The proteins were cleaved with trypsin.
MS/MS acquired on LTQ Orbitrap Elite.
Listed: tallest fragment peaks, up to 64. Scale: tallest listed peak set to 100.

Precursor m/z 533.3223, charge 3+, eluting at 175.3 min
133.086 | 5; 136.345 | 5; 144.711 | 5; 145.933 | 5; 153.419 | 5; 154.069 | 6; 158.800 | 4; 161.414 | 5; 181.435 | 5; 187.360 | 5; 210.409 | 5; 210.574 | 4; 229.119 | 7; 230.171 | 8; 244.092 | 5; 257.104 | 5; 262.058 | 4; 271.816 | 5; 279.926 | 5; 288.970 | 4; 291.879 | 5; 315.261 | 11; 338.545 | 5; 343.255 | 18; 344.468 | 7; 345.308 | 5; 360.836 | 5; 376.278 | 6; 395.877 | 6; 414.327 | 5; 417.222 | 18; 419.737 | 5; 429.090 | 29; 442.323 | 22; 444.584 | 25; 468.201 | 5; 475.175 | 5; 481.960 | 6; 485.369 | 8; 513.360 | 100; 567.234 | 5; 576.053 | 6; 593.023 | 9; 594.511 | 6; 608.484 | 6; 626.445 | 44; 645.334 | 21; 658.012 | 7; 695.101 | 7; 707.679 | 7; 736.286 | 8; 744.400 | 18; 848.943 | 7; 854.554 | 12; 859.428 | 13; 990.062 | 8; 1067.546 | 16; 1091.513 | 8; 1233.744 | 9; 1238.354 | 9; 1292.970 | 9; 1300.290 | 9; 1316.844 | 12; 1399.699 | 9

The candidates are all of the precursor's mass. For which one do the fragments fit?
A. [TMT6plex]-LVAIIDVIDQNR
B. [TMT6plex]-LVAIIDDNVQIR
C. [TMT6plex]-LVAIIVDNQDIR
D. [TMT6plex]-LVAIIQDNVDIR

A

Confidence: 99%
Fragment annotation:
  229.119 int ID
  230.171 whole tag
  244.092 int DQ
  315.261 a1
  343.255 b1
  414.327 a2
  417.222 y3
  442.323 b2
  485.369 a3
  513.360 b3
  626.445 b4
  645.334 y5
  744.400 y6
  854.554 b6
  859.428 y7